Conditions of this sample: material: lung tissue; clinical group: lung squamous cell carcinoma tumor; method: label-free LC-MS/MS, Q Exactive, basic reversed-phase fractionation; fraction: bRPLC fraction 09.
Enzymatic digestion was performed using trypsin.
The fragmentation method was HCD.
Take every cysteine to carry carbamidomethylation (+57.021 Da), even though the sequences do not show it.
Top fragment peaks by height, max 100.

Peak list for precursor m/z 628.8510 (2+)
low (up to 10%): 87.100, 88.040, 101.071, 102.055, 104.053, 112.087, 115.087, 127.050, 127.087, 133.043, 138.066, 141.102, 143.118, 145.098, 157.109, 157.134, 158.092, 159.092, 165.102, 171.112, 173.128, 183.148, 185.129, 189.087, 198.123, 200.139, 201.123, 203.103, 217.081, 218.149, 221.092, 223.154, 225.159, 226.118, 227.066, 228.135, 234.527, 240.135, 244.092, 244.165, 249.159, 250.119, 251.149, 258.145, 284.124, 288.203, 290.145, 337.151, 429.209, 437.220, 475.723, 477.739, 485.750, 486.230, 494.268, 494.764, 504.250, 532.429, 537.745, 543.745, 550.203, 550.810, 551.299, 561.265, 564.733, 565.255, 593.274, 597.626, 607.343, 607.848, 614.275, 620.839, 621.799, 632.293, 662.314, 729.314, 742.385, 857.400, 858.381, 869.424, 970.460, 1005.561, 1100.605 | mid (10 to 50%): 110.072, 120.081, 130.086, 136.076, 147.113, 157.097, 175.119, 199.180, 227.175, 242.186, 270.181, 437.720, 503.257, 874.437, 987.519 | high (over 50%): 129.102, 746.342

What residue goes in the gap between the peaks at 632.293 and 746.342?
Between the peaks lies a gap of 114.049, matching asparagine (N), for which the residue mass is 114.043.

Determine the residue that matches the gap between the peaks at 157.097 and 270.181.
They sit 113.084 apart, and that matches leucine or isoleucine (L/I) (residue mass 113.084).

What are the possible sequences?
(+43.01)-LILKNENVDR
Certainty: 0.99

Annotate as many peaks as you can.
Imm-D = 88.040 | Imm-E = 102.055 | Imm-R-17 = 112.087 | a1 = 129.102 | b1 = 157.097 | y1-18 = 157.109 | y1-17 = 158.092 | y1 = 175.119 | internal-IL-28 = 199.180 | internal-IL = 227.175 | a2 = 242.186 | internal-NE = 244.092 | b2 = 270.181 | y2 = 290.145 | y7-17^2 = 429.209 | y7^2 = 437.720 | y8-17^2 = 485.750 | y4-17 = 486.230 | y8^2 = 494.268 | y4 = 503.257 | y9^2 = 550.810 | y5 = 632.293 | y6-17 = 729.314 | y6 = 746.342 | y7 = 874.437 | y8 = 987.519 | y9 = 1100.605